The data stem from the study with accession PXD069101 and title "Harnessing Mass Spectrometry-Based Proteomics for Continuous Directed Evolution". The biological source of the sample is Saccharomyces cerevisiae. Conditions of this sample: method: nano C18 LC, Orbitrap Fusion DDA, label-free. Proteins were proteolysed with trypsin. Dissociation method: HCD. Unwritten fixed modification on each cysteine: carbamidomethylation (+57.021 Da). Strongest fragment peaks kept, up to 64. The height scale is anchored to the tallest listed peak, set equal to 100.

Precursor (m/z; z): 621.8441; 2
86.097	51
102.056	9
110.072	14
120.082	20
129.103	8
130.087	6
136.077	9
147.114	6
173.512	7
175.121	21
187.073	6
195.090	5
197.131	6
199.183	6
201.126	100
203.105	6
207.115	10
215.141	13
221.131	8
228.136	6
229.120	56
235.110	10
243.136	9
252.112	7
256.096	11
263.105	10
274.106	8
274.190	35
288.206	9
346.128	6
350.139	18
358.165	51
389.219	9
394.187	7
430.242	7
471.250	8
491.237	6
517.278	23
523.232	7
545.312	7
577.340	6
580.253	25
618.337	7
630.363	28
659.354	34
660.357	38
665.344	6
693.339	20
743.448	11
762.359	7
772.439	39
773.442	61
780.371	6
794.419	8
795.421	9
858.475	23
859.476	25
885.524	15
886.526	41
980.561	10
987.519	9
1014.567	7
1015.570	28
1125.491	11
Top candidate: DLEIINQELR
Estimated probability: 99%
Other possibilities: nothing close
Mods: none
Theoretical neutral mass: 1241.6616 Da
Matched intensity: 37%
Protein: Obg-like ATPase 1 (OLA1, P38219)
Residues: 144-153
Taxon: Saccharomyces cerevisiae
Order not fixed by the main ion series: D1-L2, Q7-E8
Annotated peaks:
86.097	51 L/I immonium
102.056	9 E immonium
110.072	14 none
120.082	20 none
129.103	8 none
130.087	6 none
136.077	9 none
147.114	6 none
173.512	7 none
175.121	21 y_1
187.073	6 none
195.090	5 none
197.131	6 none
199.183	6 none
201.126	100 a_2
203.105	6 none
207.115	10 none
215.141	13 none
221.131	8 none
228.136	6 none
229.120	56 b_2
235.110	10 none
243.136	9 none
252.112	7 none
256.096	11 none
263.105	10 none
274.106	8 none
274.190	35 none
288.206	9 y_2
346.128	6 none
350.139	18 none
358.165	51 b_3
389.219	9 none
394.187	7 none
430.242	7 none
471.250	8 b_4
491.237	6 none
517.278	23 none
523.232	7 none
545.312	7 y_4
577.340	6 none
580.253	25 none
618.337	7 none
630.363	28 none
659.354	34 y_5
660.357	38 none
665.344	6 none
693.339	20 none
743.448	11 none
762.359	7 none
772.439	39 y_6
773.442	61 none
780.371	6 none
794.419	8 none
795.421	9 none
858.475	23 none
859.476	25 none
885.524	15 y_7
886.526	41 none
980.561	10 none
987.519	9 none
1014.567	7 y_8
1015.570	28 none
1125.491	11 none